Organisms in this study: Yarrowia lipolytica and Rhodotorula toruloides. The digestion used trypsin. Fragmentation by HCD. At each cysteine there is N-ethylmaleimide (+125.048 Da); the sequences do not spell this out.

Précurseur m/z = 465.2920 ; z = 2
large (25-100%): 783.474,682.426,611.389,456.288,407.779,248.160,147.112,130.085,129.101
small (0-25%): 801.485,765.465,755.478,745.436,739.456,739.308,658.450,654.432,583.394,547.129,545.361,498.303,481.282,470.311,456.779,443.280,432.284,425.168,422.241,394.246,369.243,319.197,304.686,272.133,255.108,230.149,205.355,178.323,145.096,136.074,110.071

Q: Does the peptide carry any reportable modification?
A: The answer is no.

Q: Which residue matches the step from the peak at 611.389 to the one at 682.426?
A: A gap of 71.037 fits alanine (A), residue mass 71.037.

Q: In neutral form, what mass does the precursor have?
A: 928.569 Da [(m/z − 1.00728) × 2].

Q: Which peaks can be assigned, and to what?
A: 147.112 = y1; 248.160 = y2; 319.197 = y3; 432.284 = y4; 545.361 = y5; 658.450 = y6; 407.779 = y7(2+); 272.133 = b2; 498.303 = b4; 611.389 = b5; 682.426 = b6; 783.474 = b7; 129.101 = y1-H2O; 130.085 = y1-NH3; 230.149 = y2-H2O; 255.108 = b2-NH3; 481.282 = b4-NH3; 765.465 = b7-H2O; 470.311 = a4; 583.394 = a5; 654.432 = a6; 755.478 = a7; 456.288 = p-H2O(2+); 456.779 = p-NH3(2+)

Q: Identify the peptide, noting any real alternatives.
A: DRLIIATK
Conf.: 0.99
Other contenders: nothing close

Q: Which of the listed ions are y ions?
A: y1, y2, y3, y4, y5, y6 and y7.